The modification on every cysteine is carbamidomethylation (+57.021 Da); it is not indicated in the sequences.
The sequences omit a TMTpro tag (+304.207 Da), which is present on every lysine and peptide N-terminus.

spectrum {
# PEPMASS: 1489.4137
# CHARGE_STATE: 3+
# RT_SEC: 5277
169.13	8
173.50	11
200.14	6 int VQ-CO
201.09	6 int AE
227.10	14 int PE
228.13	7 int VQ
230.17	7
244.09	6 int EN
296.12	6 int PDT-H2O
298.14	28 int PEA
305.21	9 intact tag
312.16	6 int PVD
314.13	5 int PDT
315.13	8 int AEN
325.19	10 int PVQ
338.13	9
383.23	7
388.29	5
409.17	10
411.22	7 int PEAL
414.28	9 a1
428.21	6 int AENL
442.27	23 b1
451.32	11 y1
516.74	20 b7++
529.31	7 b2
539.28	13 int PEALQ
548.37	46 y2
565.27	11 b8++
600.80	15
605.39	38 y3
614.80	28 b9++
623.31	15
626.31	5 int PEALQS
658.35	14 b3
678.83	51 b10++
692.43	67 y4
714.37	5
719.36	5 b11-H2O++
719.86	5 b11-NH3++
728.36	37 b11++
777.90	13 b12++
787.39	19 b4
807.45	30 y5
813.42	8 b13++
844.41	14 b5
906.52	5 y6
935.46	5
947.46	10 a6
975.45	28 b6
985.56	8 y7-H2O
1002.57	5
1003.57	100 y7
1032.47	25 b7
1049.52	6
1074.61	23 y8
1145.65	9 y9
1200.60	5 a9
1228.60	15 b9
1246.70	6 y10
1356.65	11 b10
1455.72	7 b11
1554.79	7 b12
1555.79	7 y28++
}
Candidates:
1. HSEEGMGPVQVVAENLDQPEALQSGPDTTAAPVDSGPK | 0.99
Precursor mass error: -0.3 ppm
Explained intensity: 89%
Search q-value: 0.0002
Source protein: Proline-rich transmembrane protein 2 (Prrt2, D3ZFB6)
Location: 27-64
Species: Rattus norvegicus
Order not fixed by the main ion series: E14-T28

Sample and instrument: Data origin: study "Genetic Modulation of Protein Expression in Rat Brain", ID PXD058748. The sample was obtained from Rattus norvegicus. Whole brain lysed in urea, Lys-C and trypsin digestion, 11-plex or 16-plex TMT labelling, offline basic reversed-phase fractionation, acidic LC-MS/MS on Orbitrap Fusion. Sample details: material: whole brain. Digestion: trypsin. The instrument in this experiment was Orbitrap Fusion; ions were fragmented by HCD.